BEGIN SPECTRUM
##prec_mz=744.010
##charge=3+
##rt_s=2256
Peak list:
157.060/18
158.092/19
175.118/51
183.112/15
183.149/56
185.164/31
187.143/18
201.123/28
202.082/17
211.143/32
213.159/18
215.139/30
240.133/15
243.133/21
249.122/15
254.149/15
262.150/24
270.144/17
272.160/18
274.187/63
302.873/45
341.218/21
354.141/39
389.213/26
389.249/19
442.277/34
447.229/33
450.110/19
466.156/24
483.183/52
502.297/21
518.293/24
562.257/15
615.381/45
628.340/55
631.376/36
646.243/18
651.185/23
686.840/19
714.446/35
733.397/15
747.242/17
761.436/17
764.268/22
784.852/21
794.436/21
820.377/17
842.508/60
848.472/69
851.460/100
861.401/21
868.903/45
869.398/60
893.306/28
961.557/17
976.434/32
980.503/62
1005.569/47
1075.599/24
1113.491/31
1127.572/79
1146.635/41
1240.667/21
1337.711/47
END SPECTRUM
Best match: C(+57.02)C(+57.02)ESNLEPLFEGYIETLR (99%)
Mods: carbamidomethylation on C1 and carbamidomethylation on C2 | Molecular formula: C96H148N24O33S2 | Calculated monoisotopic mass: 2229.0082 Da | Matched intensity: 29% | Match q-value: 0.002 | Observed mass: 2229.008 Da | Specificity: one end was not made by the enzyme | Residues whose order the peaks leave open: C1-E3, S4-N5, P8-L9, T16-L17
Peak identities: 175.12: y_1 | 389.25: y_3 | 518.29: y_4 | 631.38: y_5 | 794.44: y_6 | 851.46: y_7 | 980.50: y_8 | 1127.57: y_9 | 1337.71: y_11 | 450.11: b_3 | 651.19: b_5 | 764.27: b_6 | 893.31: b_7 | 158.09: y_1-NH3 | 389.21: y_6-NH3 2+ | 747.24: b_6-NH3

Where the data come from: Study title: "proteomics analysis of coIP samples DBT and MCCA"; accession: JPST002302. The analysed material came from Mus musculus. The sample: treatment: anti-MCCA antibody pull-down. Proteins were digested with trypsin. The mass spectrometer used was Q Exactive, with HCD as the fragmentation method.